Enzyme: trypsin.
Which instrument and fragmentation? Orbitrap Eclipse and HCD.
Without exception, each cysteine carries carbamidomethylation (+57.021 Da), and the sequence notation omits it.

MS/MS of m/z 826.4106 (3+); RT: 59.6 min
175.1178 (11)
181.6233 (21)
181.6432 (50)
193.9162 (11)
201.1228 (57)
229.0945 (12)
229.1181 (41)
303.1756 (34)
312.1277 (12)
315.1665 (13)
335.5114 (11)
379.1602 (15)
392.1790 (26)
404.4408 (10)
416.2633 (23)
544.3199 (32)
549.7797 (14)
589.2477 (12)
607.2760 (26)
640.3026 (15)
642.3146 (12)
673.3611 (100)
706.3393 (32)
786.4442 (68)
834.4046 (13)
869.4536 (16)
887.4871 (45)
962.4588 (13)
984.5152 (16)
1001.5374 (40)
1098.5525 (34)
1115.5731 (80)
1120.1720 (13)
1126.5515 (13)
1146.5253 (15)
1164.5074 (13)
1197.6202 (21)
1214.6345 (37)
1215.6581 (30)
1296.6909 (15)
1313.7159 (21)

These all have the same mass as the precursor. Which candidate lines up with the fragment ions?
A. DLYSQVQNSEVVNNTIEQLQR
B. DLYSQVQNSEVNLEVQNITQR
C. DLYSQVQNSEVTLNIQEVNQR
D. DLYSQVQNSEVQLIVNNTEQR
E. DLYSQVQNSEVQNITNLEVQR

The answer is A. Ion matches (b and y): 17 for A, 10 for B, 10 for C, 10 for D and 10 for E.

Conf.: 99%
Ions assigned: y1 at 175.12, a2 at 201.12, internal NN at 229.09, b2 at 229.12, y2 at 303.18, internal SQV at 315.17, internal YSQ at 379.16, b3 at 392.18, y3 at 416.26, y4 at 544.32, y9-NH3 2+ at 549.78, b5 at 607.28, y5 at 673.36, b6 at 706.34, y6 at 786.44, b7 at 834.40, y7 at 887.49, y8-NH3 at 984.52, y8 at 1001.54, y9-NH3 at 1098.55, y9 at 1115.57, b10-H2O at 1146.53, b10 at 1164.51, y10-NH3 at 1197.62, y10 at 1214.63, y11-NH3 at 1296.69, y11 at 1313.72